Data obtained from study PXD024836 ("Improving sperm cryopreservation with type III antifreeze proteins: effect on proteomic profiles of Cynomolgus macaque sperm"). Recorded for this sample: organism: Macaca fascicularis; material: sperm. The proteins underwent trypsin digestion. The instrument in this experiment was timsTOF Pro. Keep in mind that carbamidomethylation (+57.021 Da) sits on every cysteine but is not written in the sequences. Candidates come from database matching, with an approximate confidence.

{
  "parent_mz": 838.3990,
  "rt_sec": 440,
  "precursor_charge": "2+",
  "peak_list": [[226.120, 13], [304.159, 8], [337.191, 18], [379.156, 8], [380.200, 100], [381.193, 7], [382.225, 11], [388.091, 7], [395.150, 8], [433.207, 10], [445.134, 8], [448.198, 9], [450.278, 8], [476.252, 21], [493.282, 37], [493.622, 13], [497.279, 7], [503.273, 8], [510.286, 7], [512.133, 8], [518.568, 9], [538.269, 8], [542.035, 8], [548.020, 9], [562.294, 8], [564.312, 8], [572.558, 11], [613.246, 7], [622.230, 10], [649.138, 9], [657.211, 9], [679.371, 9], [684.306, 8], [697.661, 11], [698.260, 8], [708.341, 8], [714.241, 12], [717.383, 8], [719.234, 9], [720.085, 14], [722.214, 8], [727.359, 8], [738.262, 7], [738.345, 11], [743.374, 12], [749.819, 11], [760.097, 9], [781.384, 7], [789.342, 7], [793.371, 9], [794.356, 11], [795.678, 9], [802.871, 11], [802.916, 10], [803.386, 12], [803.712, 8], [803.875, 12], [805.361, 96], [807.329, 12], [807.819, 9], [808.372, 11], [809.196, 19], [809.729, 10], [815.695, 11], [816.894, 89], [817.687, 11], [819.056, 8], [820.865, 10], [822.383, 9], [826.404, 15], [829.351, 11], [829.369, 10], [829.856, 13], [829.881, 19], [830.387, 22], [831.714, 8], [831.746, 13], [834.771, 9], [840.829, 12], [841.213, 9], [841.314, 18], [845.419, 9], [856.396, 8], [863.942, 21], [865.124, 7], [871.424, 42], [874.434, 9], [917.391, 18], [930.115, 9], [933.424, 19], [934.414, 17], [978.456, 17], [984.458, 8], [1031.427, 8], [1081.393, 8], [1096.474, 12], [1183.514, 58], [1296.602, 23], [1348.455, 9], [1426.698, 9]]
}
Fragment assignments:
* 304.16 = y2
* 379.16 = SYQ internal
* 380.20 = b3
* 433.21 = y3
* 476.25 = b4-NH3
* 493.28 = b4
* 562.29 = b5-H2O
* 743.37 = b6
* 781.38 = y13++
* 805.36 = y7
* 829.88 = prec-NH3++
* 830.39 = prec-NH3++ iso1
* 871.42 = b7
* 933.42 = y8
* 1096.47 = y9
* 1183.51 = y10
* 1296.60 = y11
Candidate peptides:
1) [Carbamyl]-AHKISYQPSSTEER: more likely than not
2) AHK[Carbamyl]ISYQPSSTEER: less likely
Precursor neutral mass: 1674.783 Da